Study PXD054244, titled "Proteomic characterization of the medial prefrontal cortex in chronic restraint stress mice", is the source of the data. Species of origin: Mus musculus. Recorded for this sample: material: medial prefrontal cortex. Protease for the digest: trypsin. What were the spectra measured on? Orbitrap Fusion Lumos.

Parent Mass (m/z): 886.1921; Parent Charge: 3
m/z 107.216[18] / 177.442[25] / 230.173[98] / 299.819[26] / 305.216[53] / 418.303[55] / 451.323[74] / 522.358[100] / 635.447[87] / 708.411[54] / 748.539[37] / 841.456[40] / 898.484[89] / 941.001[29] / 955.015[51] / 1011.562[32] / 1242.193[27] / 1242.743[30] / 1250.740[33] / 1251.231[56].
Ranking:
1. [+304.2071]-LGETYK[+304.2071]DHENIIIAK[+304.2071] [99%]
Modifications: a TMTpro tag on the N-terminus, a TMTpro tag on K6 and a TMTpro tag on K15; Chemical formula: C102[13C]21H201N23[15N]6O34; Share of listed intensity explained: 66%; Bonds covered: 8 of 14; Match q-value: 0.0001; Protein's organism: Mus musculus; Neutral mass: 2655.554 Da
Fragment ions:
- 305.216: intact tag
- 418.303: b1
- 451.323: y1
- 522.358: y2
- 635.447: y3
- 708.411: b7²⁺
- 748.539: y4
- 841.456: b9²⁺
- 898.484: b10²⁺
- 955.015: b11²⁺
- 1011.562: b12²⁺